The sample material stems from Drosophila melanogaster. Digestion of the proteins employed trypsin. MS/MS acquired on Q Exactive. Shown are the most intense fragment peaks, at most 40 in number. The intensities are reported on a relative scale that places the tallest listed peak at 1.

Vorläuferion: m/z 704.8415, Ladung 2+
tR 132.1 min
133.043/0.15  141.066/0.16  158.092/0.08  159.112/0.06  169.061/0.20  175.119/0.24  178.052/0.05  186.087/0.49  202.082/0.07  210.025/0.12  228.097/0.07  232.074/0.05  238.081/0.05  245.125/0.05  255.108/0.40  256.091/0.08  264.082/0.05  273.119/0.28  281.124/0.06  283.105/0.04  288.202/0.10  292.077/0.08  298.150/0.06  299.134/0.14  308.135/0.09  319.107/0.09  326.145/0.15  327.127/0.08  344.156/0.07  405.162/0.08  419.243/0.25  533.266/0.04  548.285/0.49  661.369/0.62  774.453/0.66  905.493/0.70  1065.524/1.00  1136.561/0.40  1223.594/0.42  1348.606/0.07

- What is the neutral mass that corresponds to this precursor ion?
  Result 1407.668 Da; calc: (m/z − 1.00728) × 2.

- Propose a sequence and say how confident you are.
  ANSAC(cam)MLIEMLR
Estimated probability: 99%

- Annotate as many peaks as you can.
  immonium C(cam) at 133.043, a2 at 158.092, b2-NH3 at 169.061, y1 at 175.119, b2 at 186.087, internal-NS at 202.082, internal-AC(cam) at 232.074, a3 at 245.125, b3-H2O at 255.108, b3-NH3 at 256.091, internal-C(cam)M-CO at 264.082, b3 at 273.119, y2 at 288.202, internal-C(cam)M at 292.077, internal-SAC(cam) at 319.107, b4-H2O at 326.145, b4-NH3 at 327.127, b4 at 344.156, internal-C(cam)ML at 405.162, y3 at 419.243, y8++ at 533.266, y4 at 548.285, y5 at 661.369, y6 at 774.453, y7 at 905.493, y8 at 1065.524, y9 at 1136.561, y10 at 1223.594